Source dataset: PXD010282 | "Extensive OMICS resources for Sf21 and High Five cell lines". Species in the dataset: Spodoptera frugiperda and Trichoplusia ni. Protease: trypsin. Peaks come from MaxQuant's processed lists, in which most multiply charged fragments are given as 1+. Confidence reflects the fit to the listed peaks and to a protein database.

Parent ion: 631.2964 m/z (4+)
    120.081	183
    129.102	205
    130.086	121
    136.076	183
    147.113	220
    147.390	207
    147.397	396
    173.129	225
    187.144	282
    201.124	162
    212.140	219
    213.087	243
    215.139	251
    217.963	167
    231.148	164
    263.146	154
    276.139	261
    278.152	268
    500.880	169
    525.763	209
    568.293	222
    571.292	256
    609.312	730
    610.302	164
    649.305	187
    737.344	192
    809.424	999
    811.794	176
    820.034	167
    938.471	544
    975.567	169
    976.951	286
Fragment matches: 809.424 is y7 | 609.312 is y5 | 938.471 is y8 | 278.152 is y2 | 276.139 is b2 | 571.292 is b5 | 213.087 is int PD | 173.129 is int SI-CO | 147.113 is y1 | 212.140 is b2-CH4SO | 129.102 is y1-H2O | 201.124 is int SI | 130.086 is y1-NH3
Top candidate: M[Oxidation]KPPTPDMDKSDPQESIMSLMK (prob. 90%)
Theoretical neutral mass: 2521.1573 Da
Precursor mass error: -0.3 ppm
Matched intensity: 53%
Cleavages seen: 7 of 21
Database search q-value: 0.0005
Protein match: Calcyclin-binding protein (LOC113492383, A0A7E5VBK1)
Residues: 182-203